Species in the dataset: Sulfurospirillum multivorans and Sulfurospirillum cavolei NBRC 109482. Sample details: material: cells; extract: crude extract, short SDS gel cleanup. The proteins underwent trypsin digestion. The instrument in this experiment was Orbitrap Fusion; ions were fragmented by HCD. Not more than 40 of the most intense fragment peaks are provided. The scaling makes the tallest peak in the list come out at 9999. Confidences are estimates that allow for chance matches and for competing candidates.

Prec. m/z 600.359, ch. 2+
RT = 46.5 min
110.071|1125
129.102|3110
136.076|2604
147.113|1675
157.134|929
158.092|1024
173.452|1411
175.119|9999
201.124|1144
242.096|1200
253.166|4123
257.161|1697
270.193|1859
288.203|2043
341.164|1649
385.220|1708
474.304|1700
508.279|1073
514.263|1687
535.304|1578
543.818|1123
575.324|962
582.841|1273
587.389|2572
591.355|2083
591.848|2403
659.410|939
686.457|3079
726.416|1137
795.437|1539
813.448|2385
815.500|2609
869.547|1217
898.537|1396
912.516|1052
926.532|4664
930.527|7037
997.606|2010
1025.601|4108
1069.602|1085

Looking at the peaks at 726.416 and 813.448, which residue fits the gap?
The step is 87.032; serine (S) has residue mass 87.032 and matches it.

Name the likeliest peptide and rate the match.
#1 LRDEVLSLVR 99%

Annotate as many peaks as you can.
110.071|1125 [unassigned]
129.102|3110 [unassigned]
136.076|2604 [unassigned]
147.113|1675 [unassigned]
157.134|929 [unassigned]
158.092|1024 [y1-NH3]
173.452|1411 [unassigned]
175.119|9999 [y1]
201.124|1144 [internal LS]
242.096|1200 [unassigned]
253.166|4123 [b2-NH3]
257.161|1697 [y2-NH3]
270.193|1859 [b2]
288.203|2043 [unassigned]
341.164|1649 [unassigned]
385.220|1708 [b3]
474.304|1700 [y4]
508.279|1073 [unassigned]
514.263|1687 [b4]
535.304|1578 [y9-NH3(2+)]
543.818|1123 [y9(2+)]
575.324|962 [unassigned]
582.841|1273 [unassigned]
587.389|2572 [y5]
591.355|2083 [precursor-H2O(2+)]
591.848|2403 [precursor-NH3(2+)]
659.410|939 [unassigned]
686.457|3079 [y6]
726.416|1137 [b6]
795.437|1539 [b7-H2O]
813.448|2385 [b7]
815.500|2609 [y7]
869.547|1217 [unassigned]
898.537|1396 [a8]
912.516|1052 [y8-H2O]
926.532|4664 [b8]
930.527|7037 [y8]
997.606|2010 [a9]
1025.601|4108 [b9]
1069.602|1085 [y9-NH3]

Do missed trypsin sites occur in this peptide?
The count is 1, after R2.